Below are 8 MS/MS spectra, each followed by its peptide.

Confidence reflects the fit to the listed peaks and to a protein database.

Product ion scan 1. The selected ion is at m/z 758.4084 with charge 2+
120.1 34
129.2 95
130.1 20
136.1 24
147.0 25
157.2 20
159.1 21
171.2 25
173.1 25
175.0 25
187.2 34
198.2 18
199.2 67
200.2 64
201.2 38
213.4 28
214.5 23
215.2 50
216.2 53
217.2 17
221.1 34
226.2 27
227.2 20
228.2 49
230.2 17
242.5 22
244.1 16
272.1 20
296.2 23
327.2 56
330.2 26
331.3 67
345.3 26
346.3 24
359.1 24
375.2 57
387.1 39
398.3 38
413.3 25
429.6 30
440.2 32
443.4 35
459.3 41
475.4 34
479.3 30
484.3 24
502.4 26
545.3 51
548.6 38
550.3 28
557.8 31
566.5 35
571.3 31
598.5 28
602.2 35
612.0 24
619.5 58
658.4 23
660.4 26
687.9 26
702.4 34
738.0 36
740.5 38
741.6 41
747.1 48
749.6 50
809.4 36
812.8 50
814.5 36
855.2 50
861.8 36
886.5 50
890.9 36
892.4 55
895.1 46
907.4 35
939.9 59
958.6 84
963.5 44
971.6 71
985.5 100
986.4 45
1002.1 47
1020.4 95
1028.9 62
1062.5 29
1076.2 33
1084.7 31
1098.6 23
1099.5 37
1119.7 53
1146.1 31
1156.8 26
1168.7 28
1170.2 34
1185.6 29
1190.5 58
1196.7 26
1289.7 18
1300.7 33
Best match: SKDSLVDIIGIC[+125.0477]K
How sure: strong
Observed mass: 1514.802 Da
Peaks accounted for: 147.0 -> y1; 375.2 -> y2; 545.3 -> y4; 658.4 -> y5; 886.5 -> y7; 985.5 -> y8; 1098.6 -> y9; 1185.6 -> y10; 1300.7 -> y11; 216.2 -> b2; 331.3 -> b3; 971.6 -> b9; 129.2 -> y1-H2O; 1168.7 -> y10-NH3; 198.2 -> b2-H2O; 199.2 -> b2-NH3; 749.6 -> p-H2O^2+; 986.4 -> y8 13C

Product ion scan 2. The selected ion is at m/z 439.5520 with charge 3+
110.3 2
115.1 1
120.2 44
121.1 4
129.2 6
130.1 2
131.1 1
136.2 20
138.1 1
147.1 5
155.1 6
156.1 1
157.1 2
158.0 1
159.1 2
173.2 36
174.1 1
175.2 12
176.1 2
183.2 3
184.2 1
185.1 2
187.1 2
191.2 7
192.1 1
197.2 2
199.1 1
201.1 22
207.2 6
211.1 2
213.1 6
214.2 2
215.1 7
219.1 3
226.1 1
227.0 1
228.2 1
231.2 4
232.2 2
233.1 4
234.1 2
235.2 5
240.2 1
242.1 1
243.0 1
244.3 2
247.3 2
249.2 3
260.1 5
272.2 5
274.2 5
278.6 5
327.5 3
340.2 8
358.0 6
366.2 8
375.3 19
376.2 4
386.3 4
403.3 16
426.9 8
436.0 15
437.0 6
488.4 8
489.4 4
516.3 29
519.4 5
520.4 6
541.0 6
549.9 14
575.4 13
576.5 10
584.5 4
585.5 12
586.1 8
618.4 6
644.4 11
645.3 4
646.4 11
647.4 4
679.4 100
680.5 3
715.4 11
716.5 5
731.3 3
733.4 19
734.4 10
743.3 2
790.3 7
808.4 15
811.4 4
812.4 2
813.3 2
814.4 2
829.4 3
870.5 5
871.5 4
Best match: FAC[+125.0477]HSASLTVR
How sure: strong
Observed mass: 1315.634 Da
Peaks accounted for: 175.2 -> y1; 274.2 -> y2; 375.3 -> y3; 488.4 -> y4; 575.4 -> y5; 646.4 -> y6; 733.4 -> y7; 870.5 -> y8; 436.0 -> y8^2+; 549.9 -> y9^2+; 585.5 -> y10^2+; 219.1 -> b2; 829.4 -> b7; 157.1 -> y1-H2O; 426.9 -> y8-H2O^2+; 201.1 -> b2-H2O; 811.4 -> b7-H2O; 191.2 -> a2; 120.2 -> imm(F); 376.2 -> y3 13C; 647.4 -> y6 13C; 734.4 -> y7 13C; 812.4 -> b7-H2O 13C

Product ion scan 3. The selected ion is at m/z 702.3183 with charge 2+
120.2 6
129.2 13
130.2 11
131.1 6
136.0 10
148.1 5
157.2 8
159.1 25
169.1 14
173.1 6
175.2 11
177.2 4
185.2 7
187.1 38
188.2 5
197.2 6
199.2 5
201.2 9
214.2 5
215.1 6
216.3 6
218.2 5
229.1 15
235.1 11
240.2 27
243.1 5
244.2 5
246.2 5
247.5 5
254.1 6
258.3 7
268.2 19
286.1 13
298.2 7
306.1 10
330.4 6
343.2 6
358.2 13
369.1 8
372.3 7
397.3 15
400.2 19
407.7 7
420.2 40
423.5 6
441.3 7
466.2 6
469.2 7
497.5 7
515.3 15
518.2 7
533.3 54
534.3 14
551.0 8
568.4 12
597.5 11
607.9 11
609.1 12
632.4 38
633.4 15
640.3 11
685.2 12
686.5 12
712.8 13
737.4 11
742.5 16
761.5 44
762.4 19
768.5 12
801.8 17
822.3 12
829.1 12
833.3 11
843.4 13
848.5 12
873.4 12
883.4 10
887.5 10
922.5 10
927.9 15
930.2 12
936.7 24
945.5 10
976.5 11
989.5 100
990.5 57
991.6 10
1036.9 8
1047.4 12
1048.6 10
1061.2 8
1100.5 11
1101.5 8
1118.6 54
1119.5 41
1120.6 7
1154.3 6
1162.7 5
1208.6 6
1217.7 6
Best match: EGVEC[+125.0477]EVINMR
How sure: strong
Observed mass: 1402.622 Da
Peaks accounted for: 175.2 -> y1; 306.1 -> y2; 420.2 -> y3; 533.3 -> y4; 632.4 -> y5; 761.5 -> y6; 989.5 -> y7; 1118.6 -> y8; 1217.7 -> y9; 187.1 -> b2; 286.1 -> b3; 157.2 -> y1-H2O; 515.3 -> y4-H2O; 1100.5 -> y8-H2O; 169.1 -> b2-H2O; 268.2 -> b3-H2O; 397.3 -> b4-H2O; 159.1 -> a2; 534.3 -> y4 13C; 633.4 -> y5 13C; 762.4 -> y6 13C; 990.5 -> y7 13C; 1119.5 -> y8 13C

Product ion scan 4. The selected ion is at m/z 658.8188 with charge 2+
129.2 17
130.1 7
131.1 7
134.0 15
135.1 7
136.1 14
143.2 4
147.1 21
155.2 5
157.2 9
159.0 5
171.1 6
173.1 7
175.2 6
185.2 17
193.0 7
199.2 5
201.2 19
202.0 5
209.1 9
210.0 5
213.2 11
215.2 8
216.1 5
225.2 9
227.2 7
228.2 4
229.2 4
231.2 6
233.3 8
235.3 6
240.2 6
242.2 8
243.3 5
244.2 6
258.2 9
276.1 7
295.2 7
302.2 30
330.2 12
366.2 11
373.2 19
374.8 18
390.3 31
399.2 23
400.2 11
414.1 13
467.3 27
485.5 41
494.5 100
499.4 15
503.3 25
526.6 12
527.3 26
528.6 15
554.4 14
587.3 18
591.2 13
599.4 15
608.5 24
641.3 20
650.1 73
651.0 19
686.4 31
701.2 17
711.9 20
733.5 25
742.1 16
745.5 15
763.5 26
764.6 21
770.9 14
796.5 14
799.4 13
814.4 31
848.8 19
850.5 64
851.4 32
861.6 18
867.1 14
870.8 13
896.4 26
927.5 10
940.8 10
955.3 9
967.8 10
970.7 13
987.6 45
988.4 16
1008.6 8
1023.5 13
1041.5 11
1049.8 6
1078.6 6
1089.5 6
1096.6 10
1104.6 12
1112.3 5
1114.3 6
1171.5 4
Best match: TC[+125.0477]HSFIINEK
How sure: strong
Observed mass: 1315.623 Da
Peaks accounted for: 147.1 -> y1; 276.1 -> y2; 390.3 -> y3; 503.3 -> y4; 763.5 -> y6; 850.5 -> y7; 987.6 -> y8; 494.5 -> y8^2+; 608.5 -> y9^2+; 330.2 -> b2; 467.3 -> b3; 554.4 -> b4; 701.2 -> b5; 814.4 -> b6; 927.5 -> b7; 1041.5 -> b8; 129.2 -> y1-H2O; 258.2 -> y2-H2O; 485.5 -> y8-H2O^2+; 796.5 -> b6-H2O; 1023.5 -> b8-H2O; 302.2 -> a2; 373.2 -> y3-NH3 or y6-H2O^2+; 650.1 -> p-H2O^2+; 851.4 -> y7 13C; 988.4 -> y8 13C

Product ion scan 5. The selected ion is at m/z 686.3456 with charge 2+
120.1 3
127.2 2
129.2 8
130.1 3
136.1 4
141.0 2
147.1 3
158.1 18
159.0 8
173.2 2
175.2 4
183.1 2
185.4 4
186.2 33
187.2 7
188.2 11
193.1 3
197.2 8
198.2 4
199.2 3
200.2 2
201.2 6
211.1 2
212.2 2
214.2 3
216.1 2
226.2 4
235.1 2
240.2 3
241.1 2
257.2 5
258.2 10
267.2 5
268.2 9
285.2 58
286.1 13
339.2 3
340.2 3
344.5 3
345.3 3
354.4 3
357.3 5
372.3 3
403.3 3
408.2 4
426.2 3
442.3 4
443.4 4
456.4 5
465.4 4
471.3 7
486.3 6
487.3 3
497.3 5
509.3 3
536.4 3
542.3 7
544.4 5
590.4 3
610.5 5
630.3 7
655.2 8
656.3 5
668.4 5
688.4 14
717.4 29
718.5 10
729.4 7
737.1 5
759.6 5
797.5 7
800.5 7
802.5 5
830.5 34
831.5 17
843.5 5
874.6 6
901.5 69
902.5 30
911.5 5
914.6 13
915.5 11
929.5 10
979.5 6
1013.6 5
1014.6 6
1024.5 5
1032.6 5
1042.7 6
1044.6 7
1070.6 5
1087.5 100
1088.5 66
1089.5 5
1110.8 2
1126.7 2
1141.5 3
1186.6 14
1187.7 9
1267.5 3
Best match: NAVWALSNLC[+125.0477]R
How sure: strong
Observed mass: 1370.677 Da
Peaks accounted for: 175.2 -> y1; 403.3 -> y2; 630.3 -> y4; 717.4 -> y5; 830.5 -> y6; 901.5 -> y7; 1087.5 -> y8; 1186.6 -> y9; 186.2 -> b2; 285.2 -> b3; 471.3 -> b4; 542.3 -> b5; 1070.6 -> y8-NH3; 267.2 -> b3-H2O; 268.2 -> b3-NH3; 257.2 -> a3; 158.1 -> a2 or y1-NH3; 718.5 -> y5 13C; 831.5 -> y6 13C; 902.5 -> y7 13C; 1088.5 -> y8 13C; 1187.7 -> y9 13C

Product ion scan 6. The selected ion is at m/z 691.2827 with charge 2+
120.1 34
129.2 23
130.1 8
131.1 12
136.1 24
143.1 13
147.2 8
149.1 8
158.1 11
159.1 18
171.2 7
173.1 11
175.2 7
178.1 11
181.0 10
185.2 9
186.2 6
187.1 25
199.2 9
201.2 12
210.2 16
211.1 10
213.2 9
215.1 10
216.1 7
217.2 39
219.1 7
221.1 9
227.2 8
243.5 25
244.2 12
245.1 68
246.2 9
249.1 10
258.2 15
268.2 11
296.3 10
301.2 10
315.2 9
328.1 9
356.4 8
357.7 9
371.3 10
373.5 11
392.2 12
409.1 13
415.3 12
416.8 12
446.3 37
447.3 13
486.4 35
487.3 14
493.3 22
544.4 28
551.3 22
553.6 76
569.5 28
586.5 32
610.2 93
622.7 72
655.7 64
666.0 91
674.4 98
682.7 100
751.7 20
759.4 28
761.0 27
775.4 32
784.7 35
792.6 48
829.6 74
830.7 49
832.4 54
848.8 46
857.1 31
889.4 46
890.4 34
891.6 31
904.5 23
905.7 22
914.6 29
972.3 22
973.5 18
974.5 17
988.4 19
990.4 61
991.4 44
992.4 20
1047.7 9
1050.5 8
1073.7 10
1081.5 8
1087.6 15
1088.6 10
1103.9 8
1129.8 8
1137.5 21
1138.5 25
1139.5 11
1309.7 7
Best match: DEFTNTC[+125.0477]PSDK
How sure: strong
Observed mass: 1380.551 Da
Peaks accounted for: 147.2 -> y1; 446.3 -> y4; 674.4 -> y5; 775.4 -> y6; 889.4 -> y7; 990.4 -> y8; 1137.5 -> y9; 569.5 -> y9^2+; 245.1 -> b2; 392.2 -> b3; 493.3 -> b4; 129.2 -> y1-H2O; 244.2 -> y2-H2O; 227.2 -> b2-H2O; 217.2 -> a2; 682.7 -> p-H2O^2+; 120.1 -> imm(F); 447.3 -> y4 13C; 991.4 -> y8 13C

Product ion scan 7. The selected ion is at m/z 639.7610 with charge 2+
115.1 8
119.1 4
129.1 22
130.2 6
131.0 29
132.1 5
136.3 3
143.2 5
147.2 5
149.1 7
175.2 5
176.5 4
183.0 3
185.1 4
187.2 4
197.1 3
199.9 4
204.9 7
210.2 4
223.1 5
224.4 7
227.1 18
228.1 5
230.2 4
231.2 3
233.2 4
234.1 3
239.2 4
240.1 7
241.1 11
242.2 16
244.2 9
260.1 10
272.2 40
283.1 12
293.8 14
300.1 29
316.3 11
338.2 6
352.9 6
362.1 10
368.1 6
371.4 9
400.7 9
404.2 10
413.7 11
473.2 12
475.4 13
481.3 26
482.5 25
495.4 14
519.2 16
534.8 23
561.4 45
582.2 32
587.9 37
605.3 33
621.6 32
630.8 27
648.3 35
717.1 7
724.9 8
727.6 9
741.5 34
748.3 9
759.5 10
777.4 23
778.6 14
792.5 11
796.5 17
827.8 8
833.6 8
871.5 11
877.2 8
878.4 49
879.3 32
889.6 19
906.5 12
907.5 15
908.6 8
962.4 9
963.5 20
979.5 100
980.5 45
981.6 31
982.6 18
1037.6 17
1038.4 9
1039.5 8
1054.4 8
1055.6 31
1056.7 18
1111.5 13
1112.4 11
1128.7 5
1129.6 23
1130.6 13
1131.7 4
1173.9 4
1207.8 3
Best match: AC[+125.0477]TTEEDQEK
How sure: strong
Observed mass: 1277.507 Da
Peaks accounted for: 147.2 -> y1; 404.2 -> y3; 519.2 -> y4; 648.3 -> y5; 777.4 -> y6; 878.4 -> y7; 979.5 -> y8; 300.1 -> b2; 129.1 -> y1-H2O; 962.4 -> y8-NH3; 272.2 -> a2; 630.8 -> p-H2O^2+; 879.3 -> y7 13C; 980.5 -> y8 13C

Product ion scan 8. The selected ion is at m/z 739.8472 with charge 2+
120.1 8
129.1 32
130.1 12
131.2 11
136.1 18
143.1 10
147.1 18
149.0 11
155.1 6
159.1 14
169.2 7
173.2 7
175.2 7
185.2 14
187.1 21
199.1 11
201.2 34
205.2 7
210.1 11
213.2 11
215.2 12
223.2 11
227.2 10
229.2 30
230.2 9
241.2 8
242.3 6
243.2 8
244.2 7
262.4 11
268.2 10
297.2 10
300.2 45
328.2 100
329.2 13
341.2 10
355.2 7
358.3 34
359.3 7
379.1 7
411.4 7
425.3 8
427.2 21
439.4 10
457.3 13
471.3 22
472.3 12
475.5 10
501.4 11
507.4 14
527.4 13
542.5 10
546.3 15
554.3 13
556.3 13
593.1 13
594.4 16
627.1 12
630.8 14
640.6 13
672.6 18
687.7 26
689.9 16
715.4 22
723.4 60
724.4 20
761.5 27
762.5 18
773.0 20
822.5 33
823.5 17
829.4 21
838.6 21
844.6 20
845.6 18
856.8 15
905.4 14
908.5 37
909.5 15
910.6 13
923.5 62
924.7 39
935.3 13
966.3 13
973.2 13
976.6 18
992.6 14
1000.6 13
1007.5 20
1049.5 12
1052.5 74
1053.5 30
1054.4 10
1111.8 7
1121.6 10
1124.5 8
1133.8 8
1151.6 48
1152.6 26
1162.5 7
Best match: VC[+125.0477]VETVESGAMTK
How sure: strong
Observed mass: 1477.680 Da
Peaks accounted for: 147.1 -> y1; 379.1 -> y3; 507.4 -> y5; 594.4 -> y6; 723.4 -> y7; 822.5 -> y8; 923.5 -> y9; 1052.5 -> y10; 1151.6 -> y11; 328.2 -> b2; 427.2 -> b3; 556.3 -> b4; 129.1 -> y1-H2O; 300.2 -> a2; 724.4 -> y7 13C; 823.5 -> y8 13C; 924.7 -> y9 13C; 1053.5 -> y10 13C; 1152.6 -> y11 13C

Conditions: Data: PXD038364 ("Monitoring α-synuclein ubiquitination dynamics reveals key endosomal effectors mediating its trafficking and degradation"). The sample derives from Homo sapiens. Protease for the digest: trypsin. Low-resolution MS/MS; allow 0.5 m/z on fragment masses.